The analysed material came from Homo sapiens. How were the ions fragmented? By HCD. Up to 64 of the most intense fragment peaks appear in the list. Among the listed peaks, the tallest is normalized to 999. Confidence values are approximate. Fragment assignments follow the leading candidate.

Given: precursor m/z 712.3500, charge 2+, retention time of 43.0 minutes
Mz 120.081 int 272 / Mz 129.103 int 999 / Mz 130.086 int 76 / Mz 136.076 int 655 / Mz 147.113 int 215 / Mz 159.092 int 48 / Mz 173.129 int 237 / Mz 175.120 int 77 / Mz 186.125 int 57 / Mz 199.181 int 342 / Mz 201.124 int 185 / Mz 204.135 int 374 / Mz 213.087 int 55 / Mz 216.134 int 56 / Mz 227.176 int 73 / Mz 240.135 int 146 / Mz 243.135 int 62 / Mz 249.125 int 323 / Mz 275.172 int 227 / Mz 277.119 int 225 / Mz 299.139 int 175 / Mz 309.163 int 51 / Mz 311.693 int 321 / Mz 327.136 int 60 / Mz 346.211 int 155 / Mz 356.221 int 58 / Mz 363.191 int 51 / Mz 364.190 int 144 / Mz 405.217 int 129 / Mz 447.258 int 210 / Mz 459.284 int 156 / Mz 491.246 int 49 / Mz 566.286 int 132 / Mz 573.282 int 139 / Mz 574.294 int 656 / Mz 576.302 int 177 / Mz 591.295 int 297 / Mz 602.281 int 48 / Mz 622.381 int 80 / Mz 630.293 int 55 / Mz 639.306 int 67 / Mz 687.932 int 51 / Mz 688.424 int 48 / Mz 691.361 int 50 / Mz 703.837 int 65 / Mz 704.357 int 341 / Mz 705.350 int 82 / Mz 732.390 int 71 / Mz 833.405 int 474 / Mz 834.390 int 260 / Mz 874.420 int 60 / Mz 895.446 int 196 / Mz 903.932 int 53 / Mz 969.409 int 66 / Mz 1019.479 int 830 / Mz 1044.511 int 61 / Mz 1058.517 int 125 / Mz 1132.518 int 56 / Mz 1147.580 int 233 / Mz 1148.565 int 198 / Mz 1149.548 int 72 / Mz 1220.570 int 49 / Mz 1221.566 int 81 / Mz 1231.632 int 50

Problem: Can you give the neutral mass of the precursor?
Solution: That works out to 1422.685 Da: (m/z − 1.00728) × 2.

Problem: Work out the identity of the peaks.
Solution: 147.113 (y1 +K), 204.135 (y2 +G), 275.172 (y3 +A), 346.211 (y4 +A), 447.258 (y5 +T), 576.302 (y6 +E), 704.357 (y7 +Q), 833.405 (y8 +E), 1019.479 (y9 +W), 1147.580 (y10 +K), 574.294 (y10^2+), 277.119 (b2 +FE), 405.217 (b3 +K), 591.295 (b4 +W), 1220.570 (b10), 639.306 (b11^2+ +G), 129.103 (y1-H2O), 130.086 (y1-NH3), 186.125 (y2-H2O), 573.282 (b4-H2O), 602.281 (b10-NH3^2+), 630.293 (b11-H2O^2+), 249.125 (a2), 703.837 (precursor-NH3^2+), 120.081 (immonium F), 159.092 (immonium W)

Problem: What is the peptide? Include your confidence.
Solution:
1. FEKWEQETAAGK (confidence 0.99)

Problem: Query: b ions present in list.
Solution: b2, b3, b4, b10 and b11.

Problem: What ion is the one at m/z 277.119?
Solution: Peak at m/z 277.119, assigned b2: the first 2 residues (FE), charge 1+.